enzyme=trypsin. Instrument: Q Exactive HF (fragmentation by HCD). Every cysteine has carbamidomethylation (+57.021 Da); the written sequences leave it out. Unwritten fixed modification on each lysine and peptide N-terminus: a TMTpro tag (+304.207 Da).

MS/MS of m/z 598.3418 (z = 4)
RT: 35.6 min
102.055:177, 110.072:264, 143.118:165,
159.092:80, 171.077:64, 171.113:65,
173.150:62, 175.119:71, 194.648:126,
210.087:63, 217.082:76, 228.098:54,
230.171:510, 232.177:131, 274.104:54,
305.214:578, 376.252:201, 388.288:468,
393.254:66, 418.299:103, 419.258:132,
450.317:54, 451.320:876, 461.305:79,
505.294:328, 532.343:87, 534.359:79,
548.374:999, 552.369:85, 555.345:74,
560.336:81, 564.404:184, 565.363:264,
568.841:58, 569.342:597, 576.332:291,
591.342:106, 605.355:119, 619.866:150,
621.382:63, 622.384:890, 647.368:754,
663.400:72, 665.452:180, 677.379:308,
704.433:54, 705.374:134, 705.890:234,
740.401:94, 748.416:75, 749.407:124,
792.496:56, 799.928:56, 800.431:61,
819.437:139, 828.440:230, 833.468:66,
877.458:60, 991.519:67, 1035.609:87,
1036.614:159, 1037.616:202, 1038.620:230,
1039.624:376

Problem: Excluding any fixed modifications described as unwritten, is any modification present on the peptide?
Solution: Negative.

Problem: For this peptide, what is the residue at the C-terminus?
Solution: Lysine, written K.

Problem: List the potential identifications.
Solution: AEAEKTDGSTGIGNK (near certain)

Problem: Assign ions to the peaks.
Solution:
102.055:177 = immonium E, 110.072:264 = unknown, 143.118:165 = int(GI-CO),
159.092:80 = unknown, 171.077:64 = unknown, 171.113:65 = int(GI),
173.150:62 = unknown, 175.119:71 = unknown, 194.648:126 = unknown,
210.087:63 = unknown, 217.082:76 = int(TD), 228.098:54 = unknown,
230.171:510 = unknown, 232.177:131 = unknown, 274.104:54 = int(TDG),
305.214:578 = intact tag, 376.252:201 = b1, 388.288:468 = unknown,
393.254:66 = unknown, 418.299:103 = unknown, 419.258:132 = unknown,
450.317:54 = unknown, 451.320:876 = y1, 461.305:79 = unknown,
505.294:328 = b2, 532.343:87 = unknown, 534.359:79 = int(KT),
548.374:999 = unknown, 552.369:85 = unknown, 555.345:74 = unknown,
560.336:81 = b5-H2O(2+), 564.404:184 = unknown, 565.363:264 = y2,
568.841:58 = unknown, 569.342:597 = b5(2+), 576.332:291 = b3,
591.342:106 = unknown, 605.355:119 = y3-NH3, 619.866:150 = b6(2+),
621.382:63 = unknown, 622.384:890 = y3, 647.368:754 = unknown,
663.400:72 = int(EKT), 665.452:180 = unknown, 677.379:308 = b7(2+),
704.433:54 = unknown, 705.374:134 = b4, 705.890:234 = b8(2+),
740.401:94 = b9-H2O(2+), 748.416:75 = unknown, 749.407:124 = b9(2+),
792.496:56 = y5, 799.928:56 = b10(2+), 800.431:61 = b10(2+) isotope,
819.437:139 = b11-H2O(2+), 828.440:230 = b11(2+), 833.468:66 = unknown,
877.458:60 = unknown, 991.519:67 = unknown, 1035.609:87 = unknown,
1036.614:159 = unknown, 1037.616:202 = unknown, 1038.620:230 = unknown,
1039.624:376 = unknown

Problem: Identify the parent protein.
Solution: Small ribosomal subunit protein RACK1y (RACK1B, Q9C4Z6), residues 277 to 291.

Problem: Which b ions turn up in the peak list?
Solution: b1, b2, b3, b4, b5, b6, b7, b8, b9, b10 and b11.